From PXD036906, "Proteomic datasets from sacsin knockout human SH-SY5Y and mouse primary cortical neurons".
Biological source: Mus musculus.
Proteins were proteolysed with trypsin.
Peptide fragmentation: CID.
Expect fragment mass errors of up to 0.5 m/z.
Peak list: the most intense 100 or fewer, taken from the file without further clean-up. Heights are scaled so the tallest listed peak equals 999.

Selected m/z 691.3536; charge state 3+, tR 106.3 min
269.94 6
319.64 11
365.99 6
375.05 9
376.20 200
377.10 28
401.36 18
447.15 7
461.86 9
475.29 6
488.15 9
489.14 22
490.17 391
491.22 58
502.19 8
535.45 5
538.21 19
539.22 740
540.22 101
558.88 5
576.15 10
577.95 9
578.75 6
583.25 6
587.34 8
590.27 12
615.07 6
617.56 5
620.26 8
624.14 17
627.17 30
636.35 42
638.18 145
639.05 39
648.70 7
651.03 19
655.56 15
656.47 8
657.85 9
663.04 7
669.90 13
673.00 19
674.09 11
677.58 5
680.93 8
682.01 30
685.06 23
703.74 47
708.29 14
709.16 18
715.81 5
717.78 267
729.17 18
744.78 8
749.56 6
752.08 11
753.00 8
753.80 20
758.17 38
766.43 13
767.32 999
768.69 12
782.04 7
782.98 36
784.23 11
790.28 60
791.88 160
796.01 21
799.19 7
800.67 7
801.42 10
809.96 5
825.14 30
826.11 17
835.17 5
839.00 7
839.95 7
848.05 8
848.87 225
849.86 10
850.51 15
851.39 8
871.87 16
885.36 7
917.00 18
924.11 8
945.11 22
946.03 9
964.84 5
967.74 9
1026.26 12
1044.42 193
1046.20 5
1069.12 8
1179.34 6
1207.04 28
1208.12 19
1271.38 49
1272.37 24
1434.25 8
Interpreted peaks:
ion	m/z
y1 +K[TMT6plex]	376.20
y2 +Y	539.22
y3 +V	638.18
y11(2+)	791.88
b2 +[TMT6plex]-FI	490.17
b5 +PC[Trioxidation]S	825.14
b9	1271.38
b9(2+)	636.35
b10(2+) +Y	717.78
b11(2+) +V	767.32
b9-H2O(2+)	627.17
b11-H2O(2+)	758.17
b12(2+) or y12(2+)	848.87
b2 M+1	491.22
y2 M+1	540.22
y3 M+1	639.05
b5 M+1	826.11
b9 M+1	1272.37
Suggested sequence: [TMT6plex]-FIPC[Trioxidation]SPFSDYVYK[TMT6plex], 85%; else something else, 15%
Precursor error: +0.6 ppm
Share of listed intensity explained: 75%
Bond coverage: 6 of 12
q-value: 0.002
Organism: Mus musculus
Order taken from the database: F1-I2, P3-S5, P6-D9